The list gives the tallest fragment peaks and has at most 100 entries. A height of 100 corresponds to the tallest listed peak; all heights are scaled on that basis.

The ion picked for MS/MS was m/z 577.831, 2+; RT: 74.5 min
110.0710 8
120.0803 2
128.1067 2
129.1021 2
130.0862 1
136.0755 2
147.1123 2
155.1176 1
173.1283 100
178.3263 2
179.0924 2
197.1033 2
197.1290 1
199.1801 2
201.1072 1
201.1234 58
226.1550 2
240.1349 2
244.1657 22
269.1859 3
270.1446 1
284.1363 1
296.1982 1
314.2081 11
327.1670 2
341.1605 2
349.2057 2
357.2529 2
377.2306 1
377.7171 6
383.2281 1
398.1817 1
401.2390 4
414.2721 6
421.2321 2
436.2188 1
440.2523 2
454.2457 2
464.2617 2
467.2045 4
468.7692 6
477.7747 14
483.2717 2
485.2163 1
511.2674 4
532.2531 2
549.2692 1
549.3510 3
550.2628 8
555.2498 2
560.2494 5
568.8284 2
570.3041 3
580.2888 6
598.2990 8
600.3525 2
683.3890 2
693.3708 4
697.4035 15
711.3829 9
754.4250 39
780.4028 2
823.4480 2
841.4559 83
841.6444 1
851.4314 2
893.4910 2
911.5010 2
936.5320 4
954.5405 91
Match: SILSGPWGLPK
Assignment confidence: 0.99
Matched intensity: 83%
Precursor neutral mass: 1153.647 Da
Residues whose order the peaks leave open: S1-I2
Fragment annotation: 147.1123 y1, 244.1657 y2, 357.2529 y3, 414.2721 y4, 600.3525 y5, 697.4035 y6, 349.2057 y6++, 754.4250 y7, 377.7171 y7++, 841.4559 y8, 421.2321 y8++, 954.5405 y9, 477.7747 y9++, 201.1234 b2, 314.2081 b3, 401.2390 b4, 911.5010 b9, 129.1021 y1-H2O, 130.0862 y1-NH3, 226.1550 y2-H2O, 823.4480 y8-H2O, 936.5320 y9-H2O, 468.7692 y9-H2O++, 296.1982 b3-H2O, 383.2281 b4-H2O, 440.2523 b5-H2O, 780.4028 b8-H2O, 893.4910 b9-H2O, 173.1283 a2, 568.8284 prec-H2O++, 341.1605 internal GPW, 398.1817 internal GPWG, 454.2457 internal PWGL

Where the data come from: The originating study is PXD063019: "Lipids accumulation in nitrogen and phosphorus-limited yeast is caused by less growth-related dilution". The study covers Yarrowia lipolytica and Rhodotorula toruloides. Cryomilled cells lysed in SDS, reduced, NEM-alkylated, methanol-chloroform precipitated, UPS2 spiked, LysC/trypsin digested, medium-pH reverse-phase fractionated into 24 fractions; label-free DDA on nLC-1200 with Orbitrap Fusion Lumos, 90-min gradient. Experimental condition: strain: IFO0880; material: cells; method: label-free data-dependent acquisition, Orbitrap Fusion Lumos. Proteins were digested with trypsin. Fragmentation technique: HCD.